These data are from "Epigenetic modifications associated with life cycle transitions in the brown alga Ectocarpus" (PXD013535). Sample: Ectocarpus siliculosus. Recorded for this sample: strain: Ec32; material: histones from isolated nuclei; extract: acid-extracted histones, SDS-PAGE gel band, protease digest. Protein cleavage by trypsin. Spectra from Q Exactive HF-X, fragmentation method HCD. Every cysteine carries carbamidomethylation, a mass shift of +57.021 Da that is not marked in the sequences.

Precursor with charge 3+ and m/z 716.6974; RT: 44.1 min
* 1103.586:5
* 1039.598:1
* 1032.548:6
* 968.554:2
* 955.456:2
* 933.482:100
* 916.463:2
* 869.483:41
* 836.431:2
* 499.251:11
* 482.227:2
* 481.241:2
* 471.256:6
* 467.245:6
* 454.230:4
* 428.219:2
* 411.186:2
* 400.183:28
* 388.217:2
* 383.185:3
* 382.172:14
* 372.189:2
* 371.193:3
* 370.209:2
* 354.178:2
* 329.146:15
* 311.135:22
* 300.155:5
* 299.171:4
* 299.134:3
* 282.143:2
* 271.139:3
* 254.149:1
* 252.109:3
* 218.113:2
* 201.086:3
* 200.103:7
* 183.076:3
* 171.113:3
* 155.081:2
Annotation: 955.46 = y8, 252.11 = b3 +GGH
Best hit: GGHLGLTASTGQLSDNHDVIR
Reliability: 60%
Next best: other (confidence 40%)
Likely interfering peptide: EAQAVPGGVM[Oxidation]TLSR/2 at m/z 716.37, with 201.09 = b2, 329.15 = b3, 400.18 = b4, 499.25 = b5, 836.43 = y8, 933.48 = y9, 1032.55 = y10, 1103.59 = y11